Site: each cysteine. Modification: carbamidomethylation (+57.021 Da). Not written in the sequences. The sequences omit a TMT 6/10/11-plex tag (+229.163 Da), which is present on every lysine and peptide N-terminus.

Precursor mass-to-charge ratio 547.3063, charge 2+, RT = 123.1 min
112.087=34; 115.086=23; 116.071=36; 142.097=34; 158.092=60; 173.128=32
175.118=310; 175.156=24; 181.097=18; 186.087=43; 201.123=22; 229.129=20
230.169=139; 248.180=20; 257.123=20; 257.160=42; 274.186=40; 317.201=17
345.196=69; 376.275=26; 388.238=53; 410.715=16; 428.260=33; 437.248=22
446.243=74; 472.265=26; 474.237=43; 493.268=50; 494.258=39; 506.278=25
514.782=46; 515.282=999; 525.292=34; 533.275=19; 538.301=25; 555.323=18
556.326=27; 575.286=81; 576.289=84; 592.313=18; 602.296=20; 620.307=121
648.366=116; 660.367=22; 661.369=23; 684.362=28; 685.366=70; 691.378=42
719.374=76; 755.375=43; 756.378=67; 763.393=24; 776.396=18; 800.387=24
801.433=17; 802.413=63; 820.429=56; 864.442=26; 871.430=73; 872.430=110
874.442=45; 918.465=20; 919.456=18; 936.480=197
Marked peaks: imm R-NH3 (112.09), y1-NH3+ (158.09), y1+ (175.12), cleaved tag (230.17), y2-NH3+ (257.16), y2+ (274.19), b2+ (446.24), b3+ (533.28), p-H2O++ (538.30), a4+ (592.31), b4-H2O+ (602.30), b4+ (620.31), y6+ (648.37), a5+ (691.38), b5+ (719.37), y7+ (763.39), b6-H2O+ (802.41), b6+ (820.43)
Candidates: {"TDSSVTVR": "99%"}
Molecular formula: C42[13C]4H81N12[15N]O17
Calculated mass: 1092.5978 Da
Precursor mass error: +0.2 ppm
Intensity explained: 31%
Bonds covered: 7 of 7
Organism: Chlamydomonas reinhardtii
Neutral mass: 1092.598 Da

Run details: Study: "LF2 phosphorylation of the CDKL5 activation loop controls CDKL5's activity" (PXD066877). The sample was sourced from Chlamydomonas reinhardtii. The sample: method: TMT 6-plex, Q Exactive Plus. Proteolysis was carried out with trypsin. Fragmentation used: HCD.